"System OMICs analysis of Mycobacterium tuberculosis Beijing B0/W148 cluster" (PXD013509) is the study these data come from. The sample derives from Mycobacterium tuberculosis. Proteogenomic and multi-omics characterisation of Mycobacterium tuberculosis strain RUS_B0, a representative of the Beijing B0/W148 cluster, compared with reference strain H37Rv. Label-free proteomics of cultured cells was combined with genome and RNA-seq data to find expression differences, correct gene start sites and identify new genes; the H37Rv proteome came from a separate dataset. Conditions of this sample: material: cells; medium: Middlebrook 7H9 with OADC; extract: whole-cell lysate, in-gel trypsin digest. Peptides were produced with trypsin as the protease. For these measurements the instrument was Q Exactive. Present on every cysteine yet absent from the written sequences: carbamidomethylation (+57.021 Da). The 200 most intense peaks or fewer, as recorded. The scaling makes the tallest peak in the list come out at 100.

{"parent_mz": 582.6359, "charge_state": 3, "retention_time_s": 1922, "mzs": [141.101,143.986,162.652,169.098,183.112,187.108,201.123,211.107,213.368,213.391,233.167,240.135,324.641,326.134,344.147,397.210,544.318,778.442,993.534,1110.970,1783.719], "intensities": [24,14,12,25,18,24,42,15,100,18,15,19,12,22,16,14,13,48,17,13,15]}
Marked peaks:
m/z 544.318: y6
m/z 778.442: y8 +PH
m/z 993.534: y11 +SGA
m/z 344.147: b3 +EVD
m/z 211.107: b2-H2O
m/z 326.134: b3-H2O
m/z 201.123: a2
m/z 240.135: int. APA
ID: EVDVAPAASGAPHAAGGRL
Confidence: 60%